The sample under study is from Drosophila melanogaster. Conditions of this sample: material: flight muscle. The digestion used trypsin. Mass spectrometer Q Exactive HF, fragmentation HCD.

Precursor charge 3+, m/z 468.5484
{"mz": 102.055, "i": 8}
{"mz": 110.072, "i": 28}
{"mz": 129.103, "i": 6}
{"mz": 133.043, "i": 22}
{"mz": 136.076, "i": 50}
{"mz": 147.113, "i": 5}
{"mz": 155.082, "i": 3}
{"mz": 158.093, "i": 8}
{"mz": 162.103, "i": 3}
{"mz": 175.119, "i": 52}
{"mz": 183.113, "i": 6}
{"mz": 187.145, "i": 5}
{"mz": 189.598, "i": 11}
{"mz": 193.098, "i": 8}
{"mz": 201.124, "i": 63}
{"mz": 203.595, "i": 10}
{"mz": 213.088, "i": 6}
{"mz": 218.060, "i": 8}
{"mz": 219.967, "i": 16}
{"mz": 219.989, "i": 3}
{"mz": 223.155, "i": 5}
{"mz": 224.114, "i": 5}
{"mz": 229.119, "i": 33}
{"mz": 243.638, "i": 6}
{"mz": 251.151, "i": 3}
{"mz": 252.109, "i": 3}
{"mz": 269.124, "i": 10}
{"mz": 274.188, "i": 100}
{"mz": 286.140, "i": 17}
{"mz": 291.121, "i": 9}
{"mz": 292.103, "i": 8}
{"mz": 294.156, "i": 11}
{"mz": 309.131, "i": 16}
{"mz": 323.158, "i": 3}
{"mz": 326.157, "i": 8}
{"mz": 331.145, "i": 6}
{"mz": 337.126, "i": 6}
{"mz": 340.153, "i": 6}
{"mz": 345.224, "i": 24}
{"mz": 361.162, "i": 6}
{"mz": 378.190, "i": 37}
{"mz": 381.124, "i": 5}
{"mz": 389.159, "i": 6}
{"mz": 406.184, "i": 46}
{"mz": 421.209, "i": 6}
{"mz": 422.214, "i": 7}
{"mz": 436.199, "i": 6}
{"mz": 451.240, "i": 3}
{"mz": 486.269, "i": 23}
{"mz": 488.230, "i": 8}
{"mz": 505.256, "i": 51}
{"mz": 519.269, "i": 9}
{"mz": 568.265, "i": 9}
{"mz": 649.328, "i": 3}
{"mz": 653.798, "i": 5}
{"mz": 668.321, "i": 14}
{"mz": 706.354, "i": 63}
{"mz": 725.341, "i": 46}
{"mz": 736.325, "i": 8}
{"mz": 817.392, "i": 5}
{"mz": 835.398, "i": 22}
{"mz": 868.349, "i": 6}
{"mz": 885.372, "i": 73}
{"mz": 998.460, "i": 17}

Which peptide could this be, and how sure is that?
1. PGNHIC(cam)GYC(cam)GLR 99%

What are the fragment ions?
110.07	imm(H)
133.04	imm(C(cam))
136.08	imm(Y)
155.08	b2
158.09	y1-NH3
175.12	y1
203.60	b4^2+
218.06	internal C(cam)G
223.16	internal HI-CO
224.11	internal NH-CO
251.15	internal HI
252.11	internal NH
269.12	b3
309.13	internal GNH
331.15	b6-H2O^2+
340.15	b6^2+
345.22	y3
378.19	a4
381.12	internal C(cam)GY
389.16	b4-NH3
406.18	b4
422.21	internal GNHI
436.20	y11^3+
488.23	y4-NH3
505.26	y4
519.27	b5
568.27	y9^2+
653.80	y11^2+
668.32	y5
725.34	y6
736.33	b7
868.35	y7-NH3
885.37	y7
998.46	y8